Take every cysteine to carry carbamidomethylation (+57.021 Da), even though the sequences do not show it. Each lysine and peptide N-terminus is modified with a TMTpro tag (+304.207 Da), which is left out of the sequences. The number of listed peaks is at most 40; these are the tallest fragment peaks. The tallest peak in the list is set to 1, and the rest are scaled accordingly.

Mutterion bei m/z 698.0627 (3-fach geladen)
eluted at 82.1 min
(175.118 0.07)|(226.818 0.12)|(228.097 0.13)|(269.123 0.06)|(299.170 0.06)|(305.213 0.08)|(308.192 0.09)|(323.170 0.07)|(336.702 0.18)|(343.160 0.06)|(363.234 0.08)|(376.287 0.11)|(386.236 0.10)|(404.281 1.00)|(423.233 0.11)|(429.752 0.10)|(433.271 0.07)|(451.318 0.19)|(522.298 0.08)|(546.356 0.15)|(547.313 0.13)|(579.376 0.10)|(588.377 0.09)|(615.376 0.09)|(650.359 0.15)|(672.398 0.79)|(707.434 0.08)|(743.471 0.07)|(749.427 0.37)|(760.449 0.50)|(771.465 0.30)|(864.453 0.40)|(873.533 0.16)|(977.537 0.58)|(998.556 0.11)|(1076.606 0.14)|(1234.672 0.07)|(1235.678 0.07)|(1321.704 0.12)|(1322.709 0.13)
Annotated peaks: y1 at 175.118 | y3 at 423.233 | y4 at 522.298 | y5 at 650.359 | y6 at 749.427 | y7 at 864.453 | y8 at 977.537 | y9 at 1076.606 | y11 at 1234.672 | y12 at 1321.704 | b1 at 404.281 | b3 at 615.376 | b4 at 672.398 | b5 at 771.465 | b8-18 at 998.556 | a1 at 376.287 | a5 at 743.471 | internal-PNG at 269.123 | internal-DVQ at 343.160 | cleaved tag at 305.213 | y11 isotope at 1235.678 | y12 isotope at 1322.709
Call: VPNGVSGTVIDVQVFTR
P(correct): 0.99
Calculated mass: 2091.1649 Da
Mass error: +0.7 ppm
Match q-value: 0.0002
Order not shown by the fragments: P2-N3, G7-T8, F15-T16

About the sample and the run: Enzymatic digestion was performed using trypsin. For these measurements the instrument was Orbitrap Fusion Lumos.